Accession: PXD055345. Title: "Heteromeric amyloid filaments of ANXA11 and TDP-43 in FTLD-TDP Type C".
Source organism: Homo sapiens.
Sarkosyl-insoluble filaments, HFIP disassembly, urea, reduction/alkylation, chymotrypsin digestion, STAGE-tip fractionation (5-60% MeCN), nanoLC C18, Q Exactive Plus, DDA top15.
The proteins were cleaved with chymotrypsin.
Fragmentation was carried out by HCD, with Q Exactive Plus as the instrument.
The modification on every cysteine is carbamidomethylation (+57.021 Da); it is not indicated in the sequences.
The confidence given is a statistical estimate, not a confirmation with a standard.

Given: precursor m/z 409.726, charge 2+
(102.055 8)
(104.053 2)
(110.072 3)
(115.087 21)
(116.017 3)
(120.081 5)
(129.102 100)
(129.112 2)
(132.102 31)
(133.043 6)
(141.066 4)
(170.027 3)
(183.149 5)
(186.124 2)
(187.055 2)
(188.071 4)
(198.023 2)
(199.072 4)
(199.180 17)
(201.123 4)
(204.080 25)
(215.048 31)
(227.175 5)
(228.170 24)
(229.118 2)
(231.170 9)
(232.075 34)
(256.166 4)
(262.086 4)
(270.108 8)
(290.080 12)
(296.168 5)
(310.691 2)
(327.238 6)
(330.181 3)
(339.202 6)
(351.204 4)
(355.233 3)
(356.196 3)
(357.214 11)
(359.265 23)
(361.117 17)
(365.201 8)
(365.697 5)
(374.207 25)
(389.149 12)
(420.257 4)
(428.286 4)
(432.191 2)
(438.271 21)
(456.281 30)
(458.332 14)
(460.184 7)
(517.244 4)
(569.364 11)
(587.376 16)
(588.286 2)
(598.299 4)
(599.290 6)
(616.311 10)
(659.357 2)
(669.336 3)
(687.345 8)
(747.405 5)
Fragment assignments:
| m/z | ion |
|---|---|
| 132.102 | y1 +L |
| 231.170 | y2 +V |
| 359.265 | y3 +K |
| 458.332 | y4 +V |
| 587.376 | y5 +E |
| 747.405 | y6 +C |
| 374.207 | y6 2+ |
| 232.075 | b2 +AC |
| 361.117 | b3 +E |
| 460.184 | b4 +V |
| 588.286 | b5 +K |
| 687.345 | b6 +V |
| 569.364 | y5-H2O |
| 365.201 | y6-H2O 2+ |
| 365.697 | y6-NH3 2+ |
| 669.336 | b6-H2O |
| 204.080 | a2 |
| 432.191 | a4 |
| 659.357 | a6 |
| 327.238 | int. VKV |
| 339.202 | int. EVK-H2O |
| 357.214 | int. EVK |
| 389.149 | int. CEV |
| 456.281 | int. EVKV |
| 517.244 | int. CEVK |
| 102.055 | immonium E |
| 133.043 | immonium C(cam) |
Top candidate: ACEVKVL (very high, 99%)
Mods: only the fixed ones
Chemical formula: C35H63N9O11S
Calculated mass: 817.4368 Da
Share of listed intensity explained: 49%
From protein: Myosin-10 (MYH10, P35580)
Position in protein: 1237-1243
Taxon: Homo sapiens
Order not shown by the fragments: none